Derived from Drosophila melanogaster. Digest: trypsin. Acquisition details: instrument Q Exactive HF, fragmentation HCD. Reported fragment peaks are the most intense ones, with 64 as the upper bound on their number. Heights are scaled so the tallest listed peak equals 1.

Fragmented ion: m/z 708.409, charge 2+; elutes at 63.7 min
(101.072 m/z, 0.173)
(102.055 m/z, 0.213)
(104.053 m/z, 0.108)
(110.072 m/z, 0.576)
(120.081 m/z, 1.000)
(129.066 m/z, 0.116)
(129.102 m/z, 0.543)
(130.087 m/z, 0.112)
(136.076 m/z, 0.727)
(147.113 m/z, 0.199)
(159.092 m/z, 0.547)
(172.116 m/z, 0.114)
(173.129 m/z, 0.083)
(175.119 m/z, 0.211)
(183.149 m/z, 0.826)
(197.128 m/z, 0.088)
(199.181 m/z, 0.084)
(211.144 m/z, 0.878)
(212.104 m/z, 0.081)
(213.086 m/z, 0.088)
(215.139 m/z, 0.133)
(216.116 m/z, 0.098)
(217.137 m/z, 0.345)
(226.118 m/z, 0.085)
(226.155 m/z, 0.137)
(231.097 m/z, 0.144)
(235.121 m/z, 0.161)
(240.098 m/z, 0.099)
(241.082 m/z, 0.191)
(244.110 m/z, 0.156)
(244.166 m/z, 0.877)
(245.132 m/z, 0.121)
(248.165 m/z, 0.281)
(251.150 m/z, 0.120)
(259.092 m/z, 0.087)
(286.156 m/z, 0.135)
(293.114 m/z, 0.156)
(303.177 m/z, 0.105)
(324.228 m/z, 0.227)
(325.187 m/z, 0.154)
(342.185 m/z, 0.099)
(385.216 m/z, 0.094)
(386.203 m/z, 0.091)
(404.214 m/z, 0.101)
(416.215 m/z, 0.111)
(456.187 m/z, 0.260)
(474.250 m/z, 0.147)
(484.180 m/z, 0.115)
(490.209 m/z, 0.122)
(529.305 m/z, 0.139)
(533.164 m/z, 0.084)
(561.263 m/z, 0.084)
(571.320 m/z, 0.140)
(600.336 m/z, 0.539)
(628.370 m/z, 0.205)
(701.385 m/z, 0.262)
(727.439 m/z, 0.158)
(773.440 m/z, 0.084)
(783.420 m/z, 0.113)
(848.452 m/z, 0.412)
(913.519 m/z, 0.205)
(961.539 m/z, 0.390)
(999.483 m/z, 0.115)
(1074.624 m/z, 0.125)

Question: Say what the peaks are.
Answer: 147.113 is y1 | 404.214 is y3 | 600.336 is y5 | 701.385 is y6 | 848.452 is y7 | 961.539 is y8 | 1074.624 is y9 | 245.132 is b2 | 342.185 is b3 | 913.519 is b8 | 129.102 is y1-H2O | 130.087 is y1-NH3 | 386.203 is y3-H2O | 416.215 is y7-NH3²⁺ | 529.305 is y9-NH3²⁺ | 217.137 is a2 | 324.228 is LPL internal | 325.187 is PVQ internal | 101.072 is imm. Q | 102.055 is imm. E | 104.053 is imm. M | 120.081 is imm. F

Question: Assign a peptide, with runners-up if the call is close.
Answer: MLPLIFTPVQEK, highly likely, 90%

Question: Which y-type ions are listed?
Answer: y1, y3, y5, y6, y7, y8 and y9.

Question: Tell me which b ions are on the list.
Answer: b2, b3 and b8.